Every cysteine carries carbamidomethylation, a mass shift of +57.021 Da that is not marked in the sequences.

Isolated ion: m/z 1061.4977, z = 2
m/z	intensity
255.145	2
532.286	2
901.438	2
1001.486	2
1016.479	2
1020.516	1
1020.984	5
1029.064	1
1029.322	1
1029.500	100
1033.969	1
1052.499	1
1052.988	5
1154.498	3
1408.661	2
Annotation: y4 532.29 | y16 1408.66 | y2-NH3 255.15 | p-CH4SO 2+ 1029.50 | p-H2O 2+ 1052.50 | p-NH3 2+ 1052.99
Putative peptide: GNM(ox)PQR(me)GGGGGGSGGIGYPYPR - 0.60 / something else - 0.40

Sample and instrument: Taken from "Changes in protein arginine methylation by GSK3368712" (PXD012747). Species of origin: Homo sapiens. Peptides were generated by digestion with trypsin. Precursors were fragmented using HCD.